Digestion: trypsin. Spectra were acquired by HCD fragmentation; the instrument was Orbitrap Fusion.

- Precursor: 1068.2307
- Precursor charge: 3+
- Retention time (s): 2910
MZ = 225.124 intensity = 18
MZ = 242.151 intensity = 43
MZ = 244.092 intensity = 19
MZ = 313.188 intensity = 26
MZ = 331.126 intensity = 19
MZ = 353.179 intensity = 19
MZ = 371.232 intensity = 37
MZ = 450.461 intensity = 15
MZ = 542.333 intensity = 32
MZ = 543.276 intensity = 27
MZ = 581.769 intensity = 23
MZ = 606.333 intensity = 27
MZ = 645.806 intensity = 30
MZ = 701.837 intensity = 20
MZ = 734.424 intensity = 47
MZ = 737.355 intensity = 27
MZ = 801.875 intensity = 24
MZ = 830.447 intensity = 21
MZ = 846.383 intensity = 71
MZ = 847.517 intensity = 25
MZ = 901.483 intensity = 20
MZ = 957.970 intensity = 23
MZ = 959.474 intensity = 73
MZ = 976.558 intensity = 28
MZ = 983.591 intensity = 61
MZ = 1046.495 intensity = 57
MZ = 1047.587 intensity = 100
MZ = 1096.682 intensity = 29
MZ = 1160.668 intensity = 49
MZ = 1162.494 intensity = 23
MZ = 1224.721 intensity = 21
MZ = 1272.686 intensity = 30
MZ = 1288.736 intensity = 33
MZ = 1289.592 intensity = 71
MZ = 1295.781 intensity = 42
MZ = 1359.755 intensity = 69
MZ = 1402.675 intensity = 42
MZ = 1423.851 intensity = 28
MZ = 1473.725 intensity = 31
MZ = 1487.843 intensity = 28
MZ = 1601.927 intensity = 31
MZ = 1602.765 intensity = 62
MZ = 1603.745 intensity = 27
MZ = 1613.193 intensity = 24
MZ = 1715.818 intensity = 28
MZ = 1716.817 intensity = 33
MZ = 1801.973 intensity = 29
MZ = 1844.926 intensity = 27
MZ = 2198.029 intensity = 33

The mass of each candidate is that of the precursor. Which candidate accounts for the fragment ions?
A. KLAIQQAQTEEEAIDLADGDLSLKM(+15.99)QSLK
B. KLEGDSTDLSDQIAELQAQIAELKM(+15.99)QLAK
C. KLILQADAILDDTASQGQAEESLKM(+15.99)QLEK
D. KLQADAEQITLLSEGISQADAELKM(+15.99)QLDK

Answer B: KLEGDSTDLSDQIAELQAQIAELKM(+15.99)QLAK. Counting the matched b and y ions gives 0 for A, 23 for B, 0 for C and 1 for D.

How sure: 0.99
Explained peaks: 606.33: y5 | 734.42: y6 +K | 847.52: y7 +L | 976.56: y8 +E | 1047.59: y9 +A | 1160.67: y10 +I | 1288.74: y11 +Q | 1359.76: y12 +A | 1487.84: y13 +Q | 371.23: b3 +KLE | 543.28: b5 +GD | 846.38: b8 +STD | 959.47: b9 +L | 1046.50: b10 +S | 1289.59: b12 +DQ | 1402.68: b13 +I | 701.84: b13++ | 1473.73: b14 +A | 737.36: b14++ | 1602.77: b15 +E | 801.88: b15++ | 1715.82: b16 +L | 957.97: b18++ +QA | 542.33: y5-CH4SO | 983.59: y9-CH4SO | 242.15: internal QI | 244.09: internal DQ | 313.19: internal QIA | 331.13: internal SDQ | 1716.82: b16 isotope